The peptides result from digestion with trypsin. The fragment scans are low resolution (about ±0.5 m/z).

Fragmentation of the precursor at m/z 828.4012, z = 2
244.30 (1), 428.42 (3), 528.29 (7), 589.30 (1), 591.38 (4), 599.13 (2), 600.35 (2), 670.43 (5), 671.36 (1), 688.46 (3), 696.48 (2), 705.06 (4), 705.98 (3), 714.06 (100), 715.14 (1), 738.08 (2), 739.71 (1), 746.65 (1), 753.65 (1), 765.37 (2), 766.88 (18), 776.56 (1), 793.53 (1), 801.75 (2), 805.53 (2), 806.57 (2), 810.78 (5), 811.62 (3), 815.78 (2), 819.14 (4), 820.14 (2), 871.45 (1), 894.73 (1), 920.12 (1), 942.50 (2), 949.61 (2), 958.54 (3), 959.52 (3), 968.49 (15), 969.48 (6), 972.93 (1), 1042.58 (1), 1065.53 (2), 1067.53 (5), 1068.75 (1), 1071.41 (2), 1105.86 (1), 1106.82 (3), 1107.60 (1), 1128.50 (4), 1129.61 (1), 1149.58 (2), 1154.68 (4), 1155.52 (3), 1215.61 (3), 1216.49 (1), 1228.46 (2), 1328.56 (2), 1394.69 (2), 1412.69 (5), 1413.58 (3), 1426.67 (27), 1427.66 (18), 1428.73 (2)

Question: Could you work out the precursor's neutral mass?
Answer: By the relation M = (m/z − 1.00728) × 2, M is 1654.788 Da.

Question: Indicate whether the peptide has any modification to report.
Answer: None to report.

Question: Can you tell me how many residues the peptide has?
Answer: 14 amino acid residues.

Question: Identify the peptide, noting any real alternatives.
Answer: TQPNSGIMLWSMYK 0.99

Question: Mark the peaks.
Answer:
- 714.06: y12²⁺
- 1426.67: y12
- 1427.66: y12+i
- 670.43: a7
- 705.06: y12-H2O²⁺
- 958.54: y7
- 942.50: b9